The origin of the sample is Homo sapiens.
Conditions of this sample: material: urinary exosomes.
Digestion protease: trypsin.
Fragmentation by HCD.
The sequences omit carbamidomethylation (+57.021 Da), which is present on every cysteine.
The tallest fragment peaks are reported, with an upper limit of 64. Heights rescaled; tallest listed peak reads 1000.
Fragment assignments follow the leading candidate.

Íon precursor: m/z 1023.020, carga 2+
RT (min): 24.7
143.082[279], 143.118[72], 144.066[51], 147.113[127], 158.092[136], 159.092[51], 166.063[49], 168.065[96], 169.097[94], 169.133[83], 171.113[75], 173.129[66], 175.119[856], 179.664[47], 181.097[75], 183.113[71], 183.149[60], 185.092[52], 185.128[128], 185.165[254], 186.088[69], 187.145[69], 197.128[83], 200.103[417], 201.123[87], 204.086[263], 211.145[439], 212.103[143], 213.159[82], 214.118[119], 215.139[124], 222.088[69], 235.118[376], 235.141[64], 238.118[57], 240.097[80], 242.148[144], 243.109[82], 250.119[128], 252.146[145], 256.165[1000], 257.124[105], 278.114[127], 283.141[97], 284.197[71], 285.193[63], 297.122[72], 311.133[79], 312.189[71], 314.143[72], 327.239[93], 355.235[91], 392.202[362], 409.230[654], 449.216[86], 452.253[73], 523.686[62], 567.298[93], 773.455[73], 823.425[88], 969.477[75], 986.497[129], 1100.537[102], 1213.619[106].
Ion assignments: 175.12 y1 +R | 409.23 y3 +PH | 567.30 y5 +GT | 823.43 y7 +QQ | 986.50 y8 +Y | 1100.54 y9 +N | 1213.62 y10 +I | 143.08 b2 +AA | 256.17 b3 +L | 355.24 b4 +V | 158.09 y1-NH3 | 392.20 y3-NH3 | 327.24 a4 | 143.12 internal VA-CO | 171.11 internal VA | 185.13 internal AL | 185.17 internal LV-CO | 186.09 internal QG | 200.10 internal AQ | 213.16 internal LV | 235.12 internal PH | 243.11 internal QN | 250.12 internal NY-CO | 257.12 internal QQ | 278.11 internal NY | 284.20 internal ALV
Suggested sequence: AALVAQNYINYQQGTPHR as its M+1 isotope (85%)
Mods: none; Molecular formula: C90H138N28O27; Explained intensity: 62%; Backbone bonds with an ion: 10 of 17